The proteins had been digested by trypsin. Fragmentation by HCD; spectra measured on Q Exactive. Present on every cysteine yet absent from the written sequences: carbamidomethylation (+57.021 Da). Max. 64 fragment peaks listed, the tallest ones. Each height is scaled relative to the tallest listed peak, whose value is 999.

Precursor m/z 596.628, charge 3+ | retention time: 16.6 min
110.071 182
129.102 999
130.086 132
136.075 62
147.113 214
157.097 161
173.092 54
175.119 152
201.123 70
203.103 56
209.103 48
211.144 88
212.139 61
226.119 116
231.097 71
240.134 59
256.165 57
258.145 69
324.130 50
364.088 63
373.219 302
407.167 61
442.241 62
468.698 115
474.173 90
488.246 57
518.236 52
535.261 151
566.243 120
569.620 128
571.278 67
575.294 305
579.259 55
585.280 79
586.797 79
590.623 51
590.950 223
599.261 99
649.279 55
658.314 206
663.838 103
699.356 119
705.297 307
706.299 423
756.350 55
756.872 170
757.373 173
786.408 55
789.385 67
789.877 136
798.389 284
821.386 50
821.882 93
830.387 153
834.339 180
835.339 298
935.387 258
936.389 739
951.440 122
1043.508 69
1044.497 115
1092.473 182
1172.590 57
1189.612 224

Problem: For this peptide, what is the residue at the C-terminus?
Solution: The residue is lysine (K).

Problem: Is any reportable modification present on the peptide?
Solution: Affirmative: oxidation on M2.

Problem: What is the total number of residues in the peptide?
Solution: Its length is 15 residues.

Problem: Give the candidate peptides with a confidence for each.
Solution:
  KM(+15.99)DAHPPRLFACSNK | near certain

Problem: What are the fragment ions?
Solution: 147.113: y1, 579.259: y5, 1189.612: y10, 663.838: y11++, 699.356: y12++, 756.872: y13++, 830.387: y14++, 599.261: b5, 821.386: b14++, 129.102: y1-H2O, 130.086: y1-NH3, 1172.590: y10-NH3, 586.797: y10-NH3++, 798.389: y14-CH4SO++, 821.882: y14-NH3++, 212.139: b2-CH4SO, 535.261: b5-CH4SO, 575.294: parent-CH4SO+++, 590.623: parent-H2O+++, 590.950: parent-NH3+++, 324.130: int DAH, 110.071: immonium H, 757.373: y13++ isotope